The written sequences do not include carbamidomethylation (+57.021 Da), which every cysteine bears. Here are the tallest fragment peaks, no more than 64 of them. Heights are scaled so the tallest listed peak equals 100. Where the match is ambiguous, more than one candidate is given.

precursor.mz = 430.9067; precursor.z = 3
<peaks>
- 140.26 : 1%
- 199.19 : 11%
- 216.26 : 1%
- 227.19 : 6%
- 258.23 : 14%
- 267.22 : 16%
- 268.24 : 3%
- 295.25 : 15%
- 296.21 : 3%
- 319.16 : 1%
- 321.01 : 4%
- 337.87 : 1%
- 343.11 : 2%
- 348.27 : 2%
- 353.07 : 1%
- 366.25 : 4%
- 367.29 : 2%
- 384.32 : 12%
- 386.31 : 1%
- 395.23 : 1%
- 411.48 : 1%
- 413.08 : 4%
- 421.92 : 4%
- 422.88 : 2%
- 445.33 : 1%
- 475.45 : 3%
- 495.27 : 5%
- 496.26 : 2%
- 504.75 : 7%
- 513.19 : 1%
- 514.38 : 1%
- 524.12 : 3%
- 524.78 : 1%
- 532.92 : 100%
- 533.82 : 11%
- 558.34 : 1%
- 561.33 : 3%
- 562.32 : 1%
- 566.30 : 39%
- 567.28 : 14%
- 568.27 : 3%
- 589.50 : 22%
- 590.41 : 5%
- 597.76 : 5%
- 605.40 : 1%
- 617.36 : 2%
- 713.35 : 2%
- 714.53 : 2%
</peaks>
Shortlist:
  LLDQFINDGKK (99%)
Modifications: none
Molecular formula: C58H95N15O18
Monoisotopic mass: 1289.6980 Da
Precursor mass error: +0.2 ppm
Cleavages seen: 5 of 10
Peak assignments:
532.92	y(9) 2+
589.50	y(10) 2+
258.23	y(2)-NH3
199.19	a(2)
227.19	b(2)
475.45	y(8) 2+
561.33	y(5)
617.36	b(5)
713.35	b(6)-NH3
562.32	y(5) 13C

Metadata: Origin (species): Magallana gigas. Experimental condition: material: gill mitochondria; extract: phosphoprotein-enriched mitochondrial proteins. Protease used: trypsin. Fragmentation: CID. Expect fragment mass errors of up to 0.5 m/z.